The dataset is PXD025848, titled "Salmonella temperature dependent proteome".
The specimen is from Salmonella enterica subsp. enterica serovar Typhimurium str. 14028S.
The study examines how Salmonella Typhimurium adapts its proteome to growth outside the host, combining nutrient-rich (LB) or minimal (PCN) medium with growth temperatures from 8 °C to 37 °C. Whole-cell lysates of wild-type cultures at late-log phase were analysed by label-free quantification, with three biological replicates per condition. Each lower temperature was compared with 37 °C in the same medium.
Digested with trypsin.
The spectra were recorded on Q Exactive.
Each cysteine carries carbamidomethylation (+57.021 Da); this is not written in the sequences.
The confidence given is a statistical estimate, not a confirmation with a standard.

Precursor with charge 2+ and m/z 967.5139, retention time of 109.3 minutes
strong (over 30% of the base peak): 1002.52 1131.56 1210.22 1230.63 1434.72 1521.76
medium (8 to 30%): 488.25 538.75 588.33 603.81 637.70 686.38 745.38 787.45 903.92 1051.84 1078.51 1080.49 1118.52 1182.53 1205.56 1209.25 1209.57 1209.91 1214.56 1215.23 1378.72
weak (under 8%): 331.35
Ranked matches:
- VVTLSGFVESQAQAEAAVK [fairly high, 90%]
Mods: none | Formula: C85H140N22O29 | Theoretical neutral mass: 1933.0157 Da | Explained intensity: 51% | Cleavages seen: 6 of 18 | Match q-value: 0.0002 | Precursor neutral mass: 1933.013 Da
Marked peaks: {"y6": 588.33, "y10": 1002.52, "y11 +E": 1131.56, "y12 +V": 1230.63, "y14 +GF": 1434.72, "y15 +S": 1521.76, "b7-H2O": 686.38}